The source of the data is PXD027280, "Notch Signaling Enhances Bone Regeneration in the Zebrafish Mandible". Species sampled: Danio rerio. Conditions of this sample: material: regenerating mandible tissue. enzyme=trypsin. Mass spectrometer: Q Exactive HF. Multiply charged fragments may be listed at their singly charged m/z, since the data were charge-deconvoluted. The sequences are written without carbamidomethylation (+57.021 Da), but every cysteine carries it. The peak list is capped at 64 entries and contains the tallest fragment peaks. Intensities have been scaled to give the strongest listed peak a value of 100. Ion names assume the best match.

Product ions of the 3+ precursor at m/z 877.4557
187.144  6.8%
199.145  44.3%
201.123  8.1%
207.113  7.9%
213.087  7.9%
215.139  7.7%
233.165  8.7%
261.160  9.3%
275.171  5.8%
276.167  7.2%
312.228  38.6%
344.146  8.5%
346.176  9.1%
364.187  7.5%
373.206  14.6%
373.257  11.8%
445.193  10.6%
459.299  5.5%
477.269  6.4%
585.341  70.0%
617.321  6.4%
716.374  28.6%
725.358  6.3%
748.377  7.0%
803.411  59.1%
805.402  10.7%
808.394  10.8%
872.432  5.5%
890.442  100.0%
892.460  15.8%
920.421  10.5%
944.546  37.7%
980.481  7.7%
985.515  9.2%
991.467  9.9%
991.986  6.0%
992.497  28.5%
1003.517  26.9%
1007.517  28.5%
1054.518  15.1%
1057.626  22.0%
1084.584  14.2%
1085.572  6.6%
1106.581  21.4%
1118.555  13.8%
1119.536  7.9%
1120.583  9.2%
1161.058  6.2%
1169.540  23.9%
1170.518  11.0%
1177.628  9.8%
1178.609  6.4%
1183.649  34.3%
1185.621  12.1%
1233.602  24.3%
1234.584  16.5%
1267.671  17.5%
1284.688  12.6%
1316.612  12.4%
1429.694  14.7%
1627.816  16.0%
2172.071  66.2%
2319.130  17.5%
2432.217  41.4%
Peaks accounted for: internal TL-CO (187.14) | b2 (199.15) | internal VT (201.12) | internal PD (213.09) | internal TL (215.14) | internal LF-CO (233.17) | internal LF (261.16) | b3 (312.23) | internal LDD (344.15) | y3 (373.26) | internal TLDD (445.19) | b4 (459.30) | y5 (585.34) | y6 (716.37) | internal PDRQEV (725.36) | y7 (803.41) | b14-H2O²⁺ (805.40) | y8-H2O (872.43) | y8 (890.44) | y17²⁺ (980.48) | y9-H2O (985.52) | y9 (1003.52) | b9 (1084.58) | y10 (1118.56) | b10 (1183.65) | y11 (1233.60) | b11-NH3 (1267.67) | b11 (1284.69) | y13-H2O (1429.69) | b14 (1627.82) | y19 (2172.07) | y20 (2319.13) | y21 (2432.22)
Shortlist: {"VVLFPDRQEVTLDDLSSMPDVVR": 0.99}
Modified residues: none
Chemical formula: C115H188N30O38S
Error: +1.2 ppm
Intensity explained: 66%
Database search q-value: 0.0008
From protein: Ubiquitin carboxyl-terminal hydrolase (usp5, Q1MT86)
Residues: 120-142
Protein's organism: Danio rerio
Precursor neutral mass: 2629.345 Da
Residues whose order the peaks leave open: P5-D6, R7-E9, P19-D20, V21-R23